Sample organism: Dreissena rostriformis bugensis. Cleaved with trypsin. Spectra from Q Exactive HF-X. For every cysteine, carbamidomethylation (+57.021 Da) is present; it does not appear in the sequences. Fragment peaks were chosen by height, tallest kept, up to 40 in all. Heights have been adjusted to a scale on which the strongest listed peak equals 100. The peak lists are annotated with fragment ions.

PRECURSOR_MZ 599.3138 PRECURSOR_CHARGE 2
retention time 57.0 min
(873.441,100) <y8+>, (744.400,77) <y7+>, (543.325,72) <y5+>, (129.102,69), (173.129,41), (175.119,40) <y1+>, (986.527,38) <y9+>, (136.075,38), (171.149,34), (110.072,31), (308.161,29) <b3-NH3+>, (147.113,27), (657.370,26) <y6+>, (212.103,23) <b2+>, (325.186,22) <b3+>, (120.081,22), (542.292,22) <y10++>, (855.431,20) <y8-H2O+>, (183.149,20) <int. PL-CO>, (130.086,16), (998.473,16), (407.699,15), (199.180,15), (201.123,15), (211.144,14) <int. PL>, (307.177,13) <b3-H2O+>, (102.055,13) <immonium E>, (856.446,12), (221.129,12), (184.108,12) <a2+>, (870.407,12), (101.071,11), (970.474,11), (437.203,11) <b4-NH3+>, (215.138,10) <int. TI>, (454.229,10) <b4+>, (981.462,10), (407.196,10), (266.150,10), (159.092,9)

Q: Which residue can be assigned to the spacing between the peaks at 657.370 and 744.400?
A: Peak-to-peak difference 87.030; matches serine (S), residue mass 87.032.

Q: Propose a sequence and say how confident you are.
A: NPLESNPGTIR
Confidence in the match: 0.99

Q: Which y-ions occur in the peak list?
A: y1, y5, y6, y7, y8, y9 and y10.

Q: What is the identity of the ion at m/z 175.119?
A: m/z 175.119 is labelled y1+, which refers to the last residue (R), charge 1+.